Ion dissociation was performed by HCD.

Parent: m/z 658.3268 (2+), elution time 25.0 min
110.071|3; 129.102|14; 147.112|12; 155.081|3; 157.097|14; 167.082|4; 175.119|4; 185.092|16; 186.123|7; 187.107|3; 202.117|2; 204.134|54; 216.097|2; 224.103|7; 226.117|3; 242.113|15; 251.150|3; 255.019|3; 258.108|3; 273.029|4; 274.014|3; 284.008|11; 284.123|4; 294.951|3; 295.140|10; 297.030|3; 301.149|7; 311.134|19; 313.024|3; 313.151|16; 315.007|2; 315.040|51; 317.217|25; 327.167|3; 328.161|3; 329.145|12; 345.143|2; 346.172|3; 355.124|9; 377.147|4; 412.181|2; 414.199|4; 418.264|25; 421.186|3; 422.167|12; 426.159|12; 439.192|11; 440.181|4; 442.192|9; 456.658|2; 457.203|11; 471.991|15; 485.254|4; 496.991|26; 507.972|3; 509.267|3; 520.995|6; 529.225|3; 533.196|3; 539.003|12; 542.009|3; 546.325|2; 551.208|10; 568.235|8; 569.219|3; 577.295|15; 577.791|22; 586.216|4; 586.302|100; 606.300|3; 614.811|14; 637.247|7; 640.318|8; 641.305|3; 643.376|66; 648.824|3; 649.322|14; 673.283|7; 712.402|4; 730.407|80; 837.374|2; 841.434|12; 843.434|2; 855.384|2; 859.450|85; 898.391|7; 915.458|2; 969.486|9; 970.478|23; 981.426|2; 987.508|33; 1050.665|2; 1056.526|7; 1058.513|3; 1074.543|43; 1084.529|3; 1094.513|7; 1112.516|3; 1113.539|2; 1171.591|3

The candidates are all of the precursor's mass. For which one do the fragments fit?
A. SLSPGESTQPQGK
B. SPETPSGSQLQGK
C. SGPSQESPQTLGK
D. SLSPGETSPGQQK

Select C (SGPSQESPQTLGK). Matches (b and y ions) = 4 for A, 5 for B, 19 for C and 2 for D.

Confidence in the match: almost certain
What each peak is: 129.102 -> y1-H2O+; 147.112 -> y1+; 155.081 -> internal GP; 157.097 -> internal PS-CO; 167.082 -> internal PS-H2O; 185.092 -> internal PS; 186.123 -> y2-H2O+; 187.107 -> y2-NH3+; 204.134 -> y2+; 216.097 -> internal SQ; 224.103 -> b3-H2O+; 226.117 -> internal PQ; 242.113 -> b3+; 258.108 -> internal QE; 295.140 -> internal PSQ-H2O; 301.149 -> a4+; 311.134 -> b4-H2O+; 313.151 -> internal PSQ; 317.217 -> y3+; 327.167 -> internal PQT; 329.145 -> b4+; 414.199 -> internal SPQT; 418.264 -> y4+; 439.192 -> b5-H2O+; 440.181 -> b5-NH3+; 442.192 -> internal PSQE; 457.203 -> b5+; 485.254 -> y9-H2O++; 529.225 -> internal PSQES; 546.325 -> y5+; 568.235 -> b6-H2O+; 569.219 -> b6-NH3+; 577.295 -> y11-H2O++; 577.791 -> y11-NH3++; 586.302 -> y11++; 606.300 -> y12-NH3++; 614.811 -> y12++; 643.376 -> y6+; 649.322 -> parent-H2O++; 673.283 -> b7+; 712.402 -> y7-H2O+; 730.407 -> y7+; 841.434 -> y8-H2O+; 859.450 -> y8+; 898.391 -> b9+; 970.478 -> y9-NH3+; 981.426 -> b10-H2O+; 987.508 -> y9+; 1056.526 -> y10-H2O+; 1074.543 -> y10+; 1084.529 -> a11+; 1094.513 -> b11-H2O+; 1112.516 -> b11+; 1171.591 -> y11+